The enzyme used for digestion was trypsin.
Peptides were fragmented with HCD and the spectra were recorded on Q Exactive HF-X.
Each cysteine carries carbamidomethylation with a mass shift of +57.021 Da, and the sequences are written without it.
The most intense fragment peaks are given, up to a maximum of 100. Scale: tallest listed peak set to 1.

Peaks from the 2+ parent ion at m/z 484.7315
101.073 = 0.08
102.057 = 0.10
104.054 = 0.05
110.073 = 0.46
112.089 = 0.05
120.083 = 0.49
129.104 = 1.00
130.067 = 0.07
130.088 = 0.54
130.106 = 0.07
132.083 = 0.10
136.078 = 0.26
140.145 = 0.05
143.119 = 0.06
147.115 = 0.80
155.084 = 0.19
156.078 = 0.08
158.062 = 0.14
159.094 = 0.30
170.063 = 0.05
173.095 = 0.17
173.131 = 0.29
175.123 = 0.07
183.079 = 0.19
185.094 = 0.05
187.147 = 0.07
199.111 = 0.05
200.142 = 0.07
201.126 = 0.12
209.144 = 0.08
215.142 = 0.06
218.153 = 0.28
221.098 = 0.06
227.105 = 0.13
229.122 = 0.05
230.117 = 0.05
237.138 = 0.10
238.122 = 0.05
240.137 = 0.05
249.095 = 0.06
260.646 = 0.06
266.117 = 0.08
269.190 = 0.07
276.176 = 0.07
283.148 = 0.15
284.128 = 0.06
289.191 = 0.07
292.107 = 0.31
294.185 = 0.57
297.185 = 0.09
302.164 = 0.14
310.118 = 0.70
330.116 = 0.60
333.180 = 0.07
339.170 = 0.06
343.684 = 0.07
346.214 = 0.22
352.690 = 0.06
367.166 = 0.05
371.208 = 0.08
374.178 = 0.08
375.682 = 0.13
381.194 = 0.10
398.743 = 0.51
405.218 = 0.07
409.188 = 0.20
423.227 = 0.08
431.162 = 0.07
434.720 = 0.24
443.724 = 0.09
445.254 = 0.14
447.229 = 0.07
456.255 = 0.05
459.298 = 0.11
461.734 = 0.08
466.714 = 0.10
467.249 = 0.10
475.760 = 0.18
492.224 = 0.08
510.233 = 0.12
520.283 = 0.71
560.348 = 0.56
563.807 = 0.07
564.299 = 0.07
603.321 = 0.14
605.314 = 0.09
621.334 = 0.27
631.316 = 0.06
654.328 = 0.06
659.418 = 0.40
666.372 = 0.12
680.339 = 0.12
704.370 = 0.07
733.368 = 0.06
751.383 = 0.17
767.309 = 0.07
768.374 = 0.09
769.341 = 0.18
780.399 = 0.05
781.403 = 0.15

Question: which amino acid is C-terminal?
It is lysine (K).

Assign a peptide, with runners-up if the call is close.
EAM[+15.9949]TPEFK (confident, 99%)

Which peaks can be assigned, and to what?
  129.10 y1-H2O
  147.12 y1
  520.28 y4
  330.12 b3-H2O
  294.19 y2
  130.09 y1-NH3
  120.08 Imm-F
  621.33 y5
  183.08 b2-H2O
  173.10 a2
  302.16 y5-H2O^2
  603.32 y5-H2O
  375.68 y6-H2O^2
  102.06 a1
  768.37 y6
  374.18 int PEF
  423.23 y3
  130.11 y1-H2O+i
  405.22 y3-H2O
  431.16 b4-H2O
  704.37 y6-CH4SO
  276.18 y2-H2O
  284.13 b3-CH4SO
  260.65 y4^2
  104.05 Imm-M

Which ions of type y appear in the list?
y1, y2, y3, y4, y5 and y6.